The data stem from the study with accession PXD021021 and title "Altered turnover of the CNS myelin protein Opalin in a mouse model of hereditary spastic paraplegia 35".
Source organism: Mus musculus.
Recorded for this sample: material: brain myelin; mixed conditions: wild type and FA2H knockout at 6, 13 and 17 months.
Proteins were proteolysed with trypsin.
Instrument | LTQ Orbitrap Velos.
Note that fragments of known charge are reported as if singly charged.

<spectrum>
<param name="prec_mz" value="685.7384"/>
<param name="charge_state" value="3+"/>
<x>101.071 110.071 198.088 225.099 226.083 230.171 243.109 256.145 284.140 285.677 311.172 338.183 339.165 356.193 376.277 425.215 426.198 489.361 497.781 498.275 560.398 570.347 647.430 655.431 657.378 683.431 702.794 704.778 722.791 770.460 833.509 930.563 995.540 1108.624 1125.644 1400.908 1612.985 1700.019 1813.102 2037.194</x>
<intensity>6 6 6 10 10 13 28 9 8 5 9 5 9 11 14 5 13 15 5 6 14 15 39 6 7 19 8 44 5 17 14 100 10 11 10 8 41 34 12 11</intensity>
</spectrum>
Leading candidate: QNISPDK(+229.16)IPWSALK(+229.16)
Estimated confidence: secure
Modifications: a TMT 6/10/11-plex tag on K7 and a TMT 6/10/11-plex tag on K14; Molecular formula: C89[13C]8H157N21[15N]2O25; Theoretical neutral mass: 2054.1930 Da; Error: +0.2 ppm; Cleavages seen: 10 of 13; Species: Mus musculus; Observed mass: 2054.193 Da; Order not fixed by the main ion series: Q1-N2, P5-D6, K7-I8
Annotated peaks: [(930.563, "y(6)"), (1612.985, "y(10)"), (647.430, "y(4)"), (1700.019, "y(11)"), (243.109, "b(2)"), (683.431, "internal-PDK(+229.16)I"), (570.347, "internal-PDK(+229.16)"), (489.361, "y(2)"), (376.277, "y(1)"), (560.398, "y(3)"), (833.509, "y(5)"), (230.171, "intact tag"), (426.198, "b(4)-NH3"), (1813.102, "y(12)"), (356.193, "b(3)"), (1108.624, "b(8)-NH3"), (995.540, "b(7)-NH3"), (226.083, "b(2)-NH3"), (225.099, "b(2)-H2O"), (1125.644, "b(8)"), (256.145, "internal-PW-CO"), (339.165, "b(3)-NH3"), (1400.908, "y(8)"), (284.140, "internal-PW"), (657.378, "internal-SPDK(+229.16)"), (101.071, "a(1)"), (498.275, "b(7)-NH3 2+"), (497.781, "b(7)-H2O 2+"), (338.183, "b(3)-H2O"), (425.215, "b(4)-H2O")]